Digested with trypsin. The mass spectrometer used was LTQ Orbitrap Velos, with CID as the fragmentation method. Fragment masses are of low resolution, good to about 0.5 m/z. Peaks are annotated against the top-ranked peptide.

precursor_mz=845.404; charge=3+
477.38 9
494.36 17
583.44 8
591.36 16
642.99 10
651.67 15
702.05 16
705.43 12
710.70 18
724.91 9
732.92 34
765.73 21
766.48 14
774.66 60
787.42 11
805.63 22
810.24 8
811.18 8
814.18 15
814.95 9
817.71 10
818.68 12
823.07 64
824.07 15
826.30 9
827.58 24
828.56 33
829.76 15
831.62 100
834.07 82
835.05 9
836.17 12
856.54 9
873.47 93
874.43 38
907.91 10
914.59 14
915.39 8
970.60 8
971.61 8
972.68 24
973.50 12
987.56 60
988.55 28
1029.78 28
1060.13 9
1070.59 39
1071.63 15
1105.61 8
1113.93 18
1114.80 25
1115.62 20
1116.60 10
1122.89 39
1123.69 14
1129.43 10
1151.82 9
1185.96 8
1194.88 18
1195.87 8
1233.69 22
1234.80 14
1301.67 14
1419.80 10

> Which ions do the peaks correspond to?
477.38 [y(4)], 494.36 [y(9)(2+)], 591.36 [y(5)], 651.67 [y(11)(2+)], 705.43 [y(6)], 710.70 [b(12)(2+)], 732.92 [y(12)(2+)], 774.66 [b(13)(2+)], 831.62 [b(14)(2+)], 873.47 [y(8)], 874.43 [y(8)+i], 914.59 [b(8)], 970.60 [y(9)-17], 972.68 [b(17)(2+)], 987.56 [y(9)], 988.55 [y(9)+i], 1029.78 [b(18)(2+)], 1070.59 [b(10)], 1071.63 [b(10)+i], 1115.62 [y(10)], 1116.60 [y(10)+i], 1122.89 [b(19)(2+)], 1194.88 [b(21)(2+) or y(21)-18(2+)], 1233.69 [b(11)], 1234.80 [b(11)+i], 1301.67 [y(11)], 1419.80 [b(12)]

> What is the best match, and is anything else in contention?
KTQNQGWAGVYWQNPANNWGSK, probability 0.99

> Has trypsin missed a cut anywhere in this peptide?
Cleavage was missed after K1, for a total of 1.